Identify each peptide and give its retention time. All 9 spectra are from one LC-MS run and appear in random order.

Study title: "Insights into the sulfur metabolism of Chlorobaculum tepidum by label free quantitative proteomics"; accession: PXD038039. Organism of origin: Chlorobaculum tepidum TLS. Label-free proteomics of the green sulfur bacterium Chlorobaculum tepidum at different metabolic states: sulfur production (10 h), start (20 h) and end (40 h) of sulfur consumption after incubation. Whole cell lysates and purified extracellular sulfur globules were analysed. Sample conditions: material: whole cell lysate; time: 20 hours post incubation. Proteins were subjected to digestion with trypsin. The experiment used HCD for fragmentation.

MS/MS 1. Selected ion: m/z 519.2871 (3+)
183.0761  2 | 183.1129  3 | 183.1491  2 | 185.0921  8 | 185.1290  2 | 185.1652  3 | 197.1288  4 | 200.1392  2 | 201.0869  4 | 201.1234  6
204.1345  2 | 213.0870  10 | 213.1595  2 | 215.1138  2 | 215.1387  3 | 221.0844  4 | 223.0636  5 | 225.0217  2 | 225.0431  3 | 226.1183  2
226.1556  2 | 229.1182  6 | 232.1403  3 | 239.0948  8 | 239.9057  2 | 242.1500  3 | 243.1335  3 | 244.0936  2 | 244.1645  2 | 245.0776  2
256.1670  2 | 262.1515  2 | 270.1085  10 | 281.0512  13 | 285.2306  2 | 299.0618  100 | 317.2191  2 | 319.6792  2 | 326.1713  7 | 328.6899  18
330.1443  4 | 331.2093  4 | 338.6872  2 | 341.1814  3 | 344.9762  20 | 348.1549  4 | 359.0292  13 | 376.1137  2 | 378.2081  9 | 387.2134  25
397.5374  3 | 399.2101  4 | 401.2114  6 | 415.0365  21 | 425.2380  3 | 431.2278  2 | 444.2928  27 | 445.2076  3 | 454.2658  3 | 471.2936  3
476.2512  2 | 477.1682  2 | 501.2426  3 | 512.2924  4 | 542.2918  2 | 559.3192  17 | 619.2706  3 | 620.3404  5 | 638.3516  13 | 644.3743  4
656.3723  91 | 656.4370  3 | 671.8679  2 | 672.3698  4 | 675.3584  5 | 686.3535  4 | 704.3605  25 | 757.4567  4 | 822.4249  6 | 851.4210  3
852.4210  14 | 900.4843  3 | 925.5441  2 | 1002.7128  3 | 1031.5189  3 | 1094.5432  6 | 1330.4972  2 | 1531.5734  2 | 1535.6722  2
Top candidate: LDKPSYPVPDLVGR (high)
Fragment ions:
y2	232.1403
y3	331.2093
y4	444.2928
y5	559.3192
y6	656.3723
y6++	328.6899
b2	229.1182
b4	454.2658
b6	704.3605
b7++	401.2114
b8	900.4843
y2-NH3	215.1138
y5-NH3	542.2918
b6-H2O	686.3535
b10-H2O	1094.5432
a2	201.1234
internal PDL	326.1713
internal PSY-H2O	330.1443
internal DKP	341.1814
internal PSY	348.1549
internal VPDL	425.2380
internal PSYP	445.2076
internal KPSY	476.2512
Retention time: 109.5 min

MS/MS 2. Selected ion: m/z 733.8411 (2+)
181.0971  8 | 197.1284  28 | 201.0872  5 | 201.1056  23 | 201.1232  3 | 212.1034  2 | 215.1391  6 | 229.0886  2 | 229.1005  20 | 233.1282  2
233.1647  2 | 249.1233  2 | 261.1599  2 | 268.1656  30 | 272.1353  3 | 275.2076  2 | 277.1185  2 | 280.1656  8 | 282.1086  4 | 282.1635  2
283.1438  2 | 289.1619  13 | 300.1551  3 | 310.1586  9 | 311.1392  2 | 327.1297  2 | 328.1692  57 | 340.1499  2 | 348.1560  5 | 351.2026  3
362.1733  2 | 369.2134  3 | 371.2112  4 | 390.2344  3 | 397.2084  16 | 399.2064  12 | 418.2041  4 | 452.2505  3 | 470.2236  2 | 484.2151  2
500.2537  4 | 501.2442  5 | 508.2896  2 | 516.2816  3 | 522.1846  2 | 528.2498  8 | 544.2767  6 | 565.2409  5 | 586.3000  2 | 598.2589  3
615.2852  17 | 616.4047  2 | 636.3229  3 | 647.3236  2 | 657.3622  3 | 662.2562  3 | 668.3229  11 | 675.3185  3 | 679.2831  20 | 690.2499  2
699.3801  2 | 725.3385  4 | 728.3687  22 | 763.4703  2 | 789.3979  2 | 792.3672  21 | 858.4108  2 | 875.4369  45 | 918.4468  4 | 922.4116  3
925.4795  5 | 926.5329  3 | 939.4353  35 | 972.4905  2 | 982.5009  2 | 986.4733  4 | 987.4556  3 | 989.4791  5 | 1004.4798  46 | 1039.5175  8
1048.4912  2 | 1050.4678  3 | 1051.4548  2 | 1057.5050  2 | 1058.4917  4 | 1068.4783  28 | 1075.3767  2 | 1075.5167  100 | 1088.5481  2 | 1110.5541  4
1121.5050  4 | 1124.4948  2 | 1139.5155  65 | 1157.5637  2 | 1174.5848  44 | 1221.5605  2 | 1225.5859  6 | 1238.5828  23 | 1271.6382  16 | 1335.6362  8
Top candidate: MPVAEFLNM[Oxidation]ENR (high)
Fragment ions:
y2	289.1619
y3	418.2041
y4	565.2409
y5	679.2831
y6	792.3672
y7	939.4353
y7++	470.2236
y8	1068.4783
y9	1139.5155
y10	1238.5828
y11	1335.6362
y11++	668.3229
b2	229.1005
b3	328.1692
b4	399.2064
b5	528.2498
b6	675.3185
y2-NH3	272.1353
y4-CH4SO	501.2442
y5-CH4SO	615.2852
y5-NH3	662.2562
y6-CH4SO	728.3687
y7-CH4SO	875.4369
y7-NH3	922.4116
y8-CH4SO	1004.4798
y8-H2O	1050.4678
y8-NH3	1051.4548
y9-CH4SO	1075.5167
y9-H2O	1121.5050
y10-CH4SO	1174.5848
y10-NH3	1221.5605
y11-CH4SO	1271.6382
y11-CH4SO++	636.3229
b3-H2O	310.1586
a2	201.1056
a4	371.2112
a5	500.2537
a6	647.3236
internal PV	197.1284
internal AE	201.0872
internal FL-CO	233.1647
internal EF-CO	249.1233
internal FL	261.1599
internal PVA	268.1656
internal EF	277.1185
internal VAE	300.1551
internal AEF	348.1560
internal PVAE	397.2084
internal PVAEF	544.2767
internal PVAEFL	657.3622
Retention time: 115.5 min

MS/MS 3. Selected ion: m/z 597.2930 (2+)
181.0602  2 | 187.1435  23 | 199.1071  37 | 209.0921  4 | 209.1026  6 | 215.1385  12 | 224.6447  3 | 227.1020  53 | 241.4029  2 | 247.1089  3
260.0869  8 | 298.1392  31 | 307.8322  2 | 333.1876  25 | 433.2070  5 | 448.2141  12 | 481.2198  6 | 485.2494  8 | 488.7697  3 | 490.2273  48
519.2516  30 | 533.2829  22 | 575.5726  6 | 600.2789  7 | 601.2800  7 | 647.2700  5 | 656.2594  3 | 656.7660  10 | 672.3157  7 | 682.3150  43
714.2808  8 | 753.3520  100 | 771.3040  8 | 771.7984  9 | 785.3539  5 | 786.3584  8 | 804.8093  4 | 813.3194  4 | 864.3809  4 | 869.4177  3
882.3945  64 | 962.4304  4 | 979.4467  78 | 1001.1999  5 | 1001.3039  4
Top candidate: LTPEAYADSAR (high)
Fragment ions:
y3	333.1876
y4	448.2141
y5	519.2516
y6	682.3150
y7	753.3520
y8	882.3945
y9	979.4467
y9++	490.2273
b2	215.1385
y8-H2O	864.3809
y9-H2O++	481.2198
a2	187.1435
internal TP	199.1071
internal PE-H2O	209.0921
internal PE	227.1020
internal PEA	298.1392
internal PEAYAD	647.2700
Probably mixed in: SGDM[Oxidation]NADYFR (2+, m/z 596.24): b3 260.0869, y3 485.2494, y4 600.2789, y6 785.3539
Retention time: 62.8 min

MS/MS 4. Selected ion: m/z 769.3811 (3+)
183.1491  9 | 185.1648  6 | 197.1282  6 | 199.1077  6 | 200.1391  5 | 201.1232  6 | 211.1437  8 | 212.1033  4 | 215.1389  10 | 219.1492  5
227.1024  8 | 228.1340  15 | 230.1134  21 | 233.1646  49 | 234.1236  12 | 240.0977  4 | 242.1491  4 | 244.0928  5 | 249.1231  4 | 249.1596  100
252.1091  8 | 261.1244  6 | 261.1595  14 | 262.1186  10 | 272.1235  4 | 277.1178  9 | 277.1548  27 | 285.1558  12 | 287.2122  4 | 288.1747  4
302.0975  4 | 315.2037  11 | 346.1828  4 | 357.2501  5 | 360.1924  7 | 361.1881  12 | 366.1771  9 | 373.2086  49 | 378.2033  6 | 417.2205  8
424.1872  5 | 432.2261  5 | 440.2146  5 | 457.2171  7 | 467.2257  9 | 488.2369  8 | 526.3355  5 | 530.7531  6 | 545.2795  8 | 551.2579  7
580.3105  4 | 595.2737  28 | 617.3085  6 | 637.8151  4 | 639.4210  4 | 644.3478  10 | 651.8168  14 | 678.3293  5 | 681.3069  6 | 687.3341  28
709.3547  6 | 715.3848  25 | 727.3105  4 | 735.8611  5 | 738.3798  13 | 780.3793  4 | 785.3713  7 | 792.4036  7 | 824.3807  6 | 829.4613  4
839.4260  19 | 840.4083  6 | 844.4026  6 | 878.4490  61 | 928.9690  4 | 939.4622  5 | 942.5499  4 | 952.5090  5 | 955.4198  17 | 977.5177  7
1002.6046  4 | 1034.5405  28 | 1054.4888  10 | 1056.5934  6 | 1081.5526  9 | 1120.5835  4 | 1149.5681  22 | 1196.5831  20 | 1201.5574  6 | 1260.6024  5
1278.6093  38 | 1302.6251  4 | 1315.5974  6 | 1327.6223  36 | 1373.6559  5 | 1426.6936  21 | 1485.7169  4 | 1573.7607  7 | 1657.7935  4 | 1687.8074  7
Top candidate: YITAGINFVMDEITHIDPEK (high)
Fragment ions:
y3	373.2086
y4	488.2369
y6	738.3798
y7	839.4260
y8	952.5090
y9	1081.5526
y10	1196.5831
y11	1327.6223
y12	1426.6936
y13	1573.7607
y14	1687.8074
y14++	844.4026
b2	277.1548
b3	378.2033
b3-H2O	360.1924
b7-H2O	715.3848
a2	249.1596
internal TAG-H2O	212.1033
internal TAG	230.1134
internal AGI	242.1491
internal GIN	285.1558
internal NFV	361.1881
internal HID	366.1771
internal GINF	432.2261
internal THID	467.2257
Probably mixed in: HNEVAPHQFEIAPIFEQVNLASDHNLLVM[Oxidation]EVMR (5+, m/z 769.58): b2 252.1091, b5 551.2579, y5 681.3069, y6 780.3793, b7 785.3713, y9 1120.5835, b11 1302.6251, b12 1373.6559
Retention time: 180.6 min

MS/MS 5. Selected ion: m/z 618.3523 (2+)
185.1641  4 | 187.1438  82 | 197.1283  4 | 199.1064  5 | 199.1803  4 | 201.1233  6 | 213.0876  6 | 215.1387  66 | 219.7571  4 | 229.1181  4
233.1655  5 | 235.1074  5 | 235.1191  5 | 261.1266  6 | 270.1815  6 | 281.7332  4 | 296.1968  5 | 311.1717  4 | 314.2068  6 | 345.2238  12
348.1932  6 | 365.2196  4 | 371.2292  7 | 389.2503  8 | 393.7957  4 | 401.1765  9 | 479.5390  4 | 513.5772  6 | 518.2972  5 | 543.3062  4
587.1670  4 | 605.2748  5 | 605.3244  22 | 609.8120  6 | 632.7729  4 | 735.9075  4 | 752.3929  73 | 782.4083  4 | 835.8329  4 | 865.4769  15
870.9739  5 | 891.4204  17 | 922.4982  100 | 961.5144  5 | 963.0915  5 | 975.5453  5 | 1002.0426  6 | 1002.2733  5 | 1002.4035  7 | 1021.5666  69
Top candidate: TLVGIFSEITR (high)
Fragment ions:
y3	389.2503
y4	518.2972
y5	605.3244
y6	752.3929
y7	865.4769
y8	922.4982
y9	1021.5666
b2	215.1387
b3	314.2068
b4	371.2292
b2-H2O	197.1283
b3-H2O	296.1968
a2	187.1438
internal FS	235.1074
internal LVG	270.1815
internal IFS	348.1932
Retention time: 162.2 min

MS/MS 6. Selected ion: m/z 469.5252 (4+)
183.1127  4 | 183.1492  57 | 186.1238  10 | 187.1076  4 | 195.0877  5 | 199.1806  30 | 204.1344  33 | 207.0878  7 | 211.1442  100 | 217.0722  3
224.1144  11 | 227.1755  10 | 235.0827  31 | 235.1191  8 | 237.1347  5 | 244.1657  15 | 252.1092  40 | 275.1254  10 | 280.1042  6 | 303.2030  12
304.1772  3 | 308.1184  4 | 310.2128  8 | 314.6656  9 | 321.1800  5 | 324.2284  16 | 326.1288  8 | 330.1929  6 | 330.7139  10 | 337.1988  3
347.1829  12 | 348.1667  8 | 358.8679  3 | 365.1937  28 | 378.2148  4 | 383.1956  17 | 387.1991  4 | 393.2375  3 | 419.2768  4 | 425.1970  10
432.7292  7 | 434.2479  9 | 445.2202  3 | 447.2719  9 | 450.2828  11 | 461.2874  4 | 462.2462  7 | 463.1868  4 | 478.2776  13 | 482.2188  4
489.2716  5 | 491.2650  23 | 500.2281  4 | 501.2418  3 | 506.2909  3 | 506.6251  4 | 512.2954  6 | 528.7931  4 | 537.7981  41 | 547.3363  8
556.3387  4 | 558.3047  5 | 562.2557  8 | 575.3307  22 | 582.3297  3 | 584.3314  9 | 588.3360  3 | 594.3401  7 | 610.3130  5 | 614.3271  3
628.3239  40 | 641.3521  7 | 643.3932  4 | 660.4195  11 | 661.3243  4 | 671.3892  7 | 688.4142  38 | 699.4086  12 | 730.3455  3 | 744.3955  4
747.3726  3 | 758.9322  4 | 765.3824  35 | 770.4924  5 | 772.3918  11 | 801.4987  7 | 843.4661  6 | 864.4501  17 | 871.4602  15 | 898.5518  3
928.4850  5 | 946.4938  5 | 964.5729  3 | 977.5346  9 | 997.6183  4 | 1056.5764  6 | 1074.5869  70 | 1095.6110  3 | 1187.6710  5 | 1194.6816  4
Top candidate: ILNHPLIPLVHHGMVGK (high)
Fragment ions:
y2	204.1344
y3	303.2030
y4	434.2479
y5	491.2650
y6	628.3239
y6++	314.6656
y7	765.3824
y7++	383.1956
y8	864.4501
y8++	432.7292
y9	977.5346
y9++	489.2716
y10	1074.5869
y10++	537.7981
y10+++	358.8679
y11	1187.6710
y11++	594.3401
y13++	699.4086
y14+++	512.2954
b2	227.1755
b4	478.2776
b5	575.3307
b6	688.4142
b7	801.4987
b8	898.5518
y2-H2O	186.1238
y2-NH3	187.1076
b5-NH3	558.3047
b6-NH3	671.3892
a2	199.1806
a4	450.2828
a5	547.3363
a6	660.4195
internal PL-CO	183.1492
internal HG	195.0877
internal PL	211.1442
internal NH-CO	224.1144
internal HP	235.1191
internal VH	237.1347
internal NH	252.1092
internal HH	275.1254
internal PLV	310.2128
internal PLI	324.2284
internal HGM	326.1288
internal LNH	365.1937
internal HGMV	425.1970
internal PLVH	447.2719
internal HPLI	461.2874
internal LNHP	462.2462
internal HHGM	463.1868
internal PLVHH	584.3314
internal PLVHHG	641.3521
Retention time: 150.8 min

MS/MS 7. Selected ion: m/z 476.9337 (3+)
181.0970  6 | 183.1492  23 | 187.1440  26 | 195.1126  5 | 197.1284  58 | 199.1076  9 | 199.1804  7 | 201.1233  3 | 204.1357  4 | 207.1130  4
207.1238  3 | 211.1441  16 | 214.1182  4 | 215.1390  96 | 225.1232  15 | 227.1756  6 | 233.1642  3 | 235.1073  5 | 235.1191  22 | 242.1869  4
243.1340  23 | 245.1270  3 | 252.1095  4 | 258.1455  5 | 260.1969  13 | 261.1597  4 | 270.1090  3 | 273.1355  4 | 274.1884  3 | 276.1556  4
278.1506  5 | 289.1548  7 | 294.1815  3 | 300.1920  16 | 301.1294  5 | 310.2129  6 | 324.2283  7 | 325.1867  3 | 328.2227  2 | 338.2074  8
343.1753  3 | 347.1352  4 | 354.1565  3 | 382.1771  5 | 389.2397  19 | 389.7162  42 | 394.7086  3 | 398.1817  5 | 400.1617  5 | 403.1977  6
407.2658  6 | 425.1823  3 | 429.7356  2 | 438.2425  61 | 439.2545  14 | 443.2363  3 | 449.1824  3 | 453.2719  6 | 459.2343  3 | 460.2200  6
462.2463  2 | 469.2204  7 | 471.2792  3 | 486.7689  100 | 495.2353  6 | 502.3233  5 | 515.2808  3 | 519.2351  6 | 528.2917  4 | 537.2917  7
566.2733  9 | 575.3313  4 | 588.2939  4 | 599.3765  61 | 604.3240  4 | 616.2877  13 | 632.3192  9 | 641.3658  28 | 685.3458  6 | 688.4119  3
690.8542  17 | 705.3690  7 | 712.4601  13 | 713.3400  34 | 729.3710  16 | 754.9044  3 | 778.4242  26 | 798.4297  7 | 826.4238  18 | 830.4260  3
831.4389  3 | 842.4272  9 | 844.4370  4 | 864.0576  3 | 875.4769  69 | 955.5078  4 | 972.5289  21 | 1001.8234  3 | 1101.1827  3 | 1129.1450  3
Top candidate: ELLTPPHYAFLK (high)
Fragment ions:
y2	260.1969
y3	407.2658
y3++	204.1357
y5	641.3658
y6	778.4242
y6++	389.7162
y7	875.4769
y7++	438.2425
y8	972.5289
y8++	486.7689
y9++	537.2917
b2	243.1340
y2-H2O	242.1869
y8-NH3	955.5078
y9-H2O++	528.2917
b2-H2O	225.1232
b3-H2O	338.2074
b4-H2O	439.2545
a2	215.1390
a3	328.2227
internal TP-H2O	181.0970
internal PP	195.1126
internal TP	199.1076
internal LL-CO	199.1804
internal YA-CO	207.1130
internal PH-CO	207.1238
internal LL	227.1756
internal FL-CO	233.1642
internal YA	235.1073
internal PH	235.1191
internal FL	261.1597
internal HY-CO	273.1355
internal HY	301.1294
internal YAF	382.1771
internal PHY	398.1817
internal PHYA	469.2204
internal PPHY	495.2353
internal HYAF	519.2351
internal PPHYA	566.2733
internal PHYAF	616.2877
internal PPHYAF	713.3400
internal PHYAFL	729.3710
Probably mixed in: ELLPILEK (2+, m/z 477.80): y2 276.1556, y3 389.2397, b4 453.2719, y4 502.3233, y5 599.3765, y6 712.4601
Retention time: 129.8 min

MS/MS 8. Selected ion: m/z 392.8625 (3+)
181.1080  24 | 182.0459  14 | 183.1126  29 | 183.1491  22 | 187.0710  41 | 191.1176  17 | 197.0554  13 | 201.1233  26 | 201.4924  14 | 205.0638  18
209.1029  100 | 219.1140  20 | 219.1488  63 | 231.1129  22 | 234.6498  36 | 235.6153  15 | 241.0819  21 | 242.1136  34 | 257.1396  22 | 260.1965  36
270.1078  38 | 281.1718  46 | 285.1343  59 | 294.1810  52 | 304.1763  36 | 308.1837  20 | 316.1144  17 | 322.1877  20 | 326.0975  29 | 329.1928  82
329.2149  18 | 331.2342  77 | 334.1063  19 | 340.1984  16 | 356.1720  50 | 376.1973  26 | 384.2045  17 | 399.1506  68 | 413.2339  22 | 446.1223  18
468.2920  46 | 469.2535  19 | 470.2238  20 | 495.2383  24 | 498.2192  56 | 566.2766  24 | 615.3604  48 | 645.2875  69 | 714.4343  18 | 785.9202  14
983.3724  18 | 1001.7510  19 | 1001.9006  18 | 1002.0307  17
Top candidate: M[Oxidation]GEEVFHALK (high)
Fragment ions:
y2	260.1965
y3	331.2342
y4	468.2920
y4++	234.6498
y5	615.3604
y5++	308.1837
y6	714.4343
b2	205.0638
b3	334.1063
y7-H2O++	413.2339
b3-CH4SO	270.1078
b4-CH4SO	399.1506
b5-CH4SO	498.2192
b6-CH4SO	645.2875
Retention time: 79.3 min

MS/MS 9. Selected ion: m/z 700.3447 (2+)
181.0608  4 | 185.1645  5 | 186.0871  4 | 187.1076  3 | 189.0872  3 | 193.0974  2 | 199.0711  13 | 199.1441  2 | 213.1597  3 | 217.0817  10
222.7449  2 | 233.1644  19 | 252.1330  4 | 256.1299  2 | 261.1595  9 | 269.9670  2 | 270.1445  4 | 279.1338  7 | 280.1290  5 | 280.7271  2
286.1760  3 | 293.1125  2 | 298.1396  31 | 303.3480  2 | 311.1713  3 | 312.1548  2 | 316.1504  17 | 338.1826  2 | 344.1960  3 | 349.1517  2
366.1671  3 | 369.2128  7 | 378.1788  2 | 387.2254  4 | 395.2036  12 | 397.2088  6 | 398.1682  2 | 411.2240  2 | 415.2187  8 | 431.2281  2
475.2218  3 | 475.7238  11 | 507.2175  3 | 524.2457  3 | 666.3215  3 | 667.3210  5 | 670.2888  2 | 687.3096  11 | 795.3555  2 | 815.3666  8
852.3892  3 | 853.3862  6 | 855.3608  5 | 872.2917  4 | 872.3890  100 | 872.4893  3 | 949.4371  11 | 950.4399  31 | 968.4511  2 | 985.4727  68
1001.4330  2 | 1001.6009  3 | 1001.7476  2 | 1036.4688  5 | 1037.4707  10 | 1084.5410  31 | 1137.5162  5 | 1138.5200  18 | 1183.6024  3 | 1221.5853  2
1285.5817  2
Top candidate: ESVVIGQYEGYR (high)
Fragment ions:
y2	338.1826
y3	395.2036
y4	524.2457
y5	687.3096
y6	815.3666
y7	872.3890
y8	985.4727
y9	1084.5410
y10	1183.6024
b2	217.0817
b3	316.1504
b4	415.2187
y3-NH3	378.1788
y4-NH3	507.2175
y5-NH3	670.2888
y7-NH3	855.3608
y8-NH3	968.4511
b2-H2O	199.0711
b3-H2O	298.1396
b4-H2O	397.2088
a2	189.0872
a4	387.2254
internal VI-CO	185.1645
internal GQ	186.0871
internal SV	187.1076
internal VV	199.1441
internal VI	213.1597
internal SVV	286.1760
internal YE	293.1125
internal GQY	349.1517
Retention time: 88.6 min